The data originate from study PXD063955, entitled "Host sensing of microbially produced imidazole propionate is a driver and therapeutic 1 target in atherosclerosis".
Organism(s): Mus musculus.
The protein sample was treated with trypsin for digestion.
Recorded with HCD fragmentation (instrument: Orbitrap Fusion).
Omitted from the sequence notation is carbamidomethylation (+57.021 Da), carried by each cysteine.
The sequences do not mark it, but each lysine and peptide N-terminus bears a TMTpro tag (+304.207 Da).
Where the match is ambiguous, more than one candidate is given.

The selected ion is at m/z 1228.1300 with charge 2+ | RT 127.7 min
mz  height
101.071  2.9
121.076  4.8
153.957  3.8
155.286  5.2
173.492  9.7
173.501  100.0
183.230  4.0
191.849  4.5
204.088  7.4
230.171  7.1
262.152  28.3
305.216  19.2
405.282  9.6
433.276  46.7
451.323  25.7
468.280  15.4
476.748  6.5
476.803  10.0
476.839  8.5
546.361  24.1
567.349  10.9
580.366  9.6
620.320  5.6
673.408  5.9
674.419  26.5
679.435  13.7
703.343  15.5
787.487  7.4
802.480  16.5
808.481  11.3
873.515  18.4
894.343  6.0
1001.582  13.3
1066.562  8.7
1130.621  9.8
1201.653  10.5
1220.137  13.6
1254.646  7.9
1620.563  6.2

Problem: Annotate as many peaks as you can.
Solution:
  451.323 y1
  580.366 y2
  679.435 y3
  808.481 y4
  1066.562 y6
  433.276 b1
  546.361 b2
  674.419 b3
  802.480 b4
  873.515 b5
  1001.582 b6
  1130.621 b7
  1201.653 b8
  405.282 a1
  101.071 imm(Q)
  305.216 cleaved tag

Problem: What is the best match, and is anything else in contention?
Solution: QLQQAQEAGMEEEVEK
Confidence: fairly high

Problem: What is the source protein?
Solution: Flap endonuclease 1 (Fen1, P39749), residues 108 to 123.

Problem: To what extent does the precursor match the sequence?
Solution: Calculated m/z: 1228.1352; error: -4.2 ppm.

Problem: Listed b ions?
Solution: b1, b2, b3, b4, b5, b6, b7 and b8.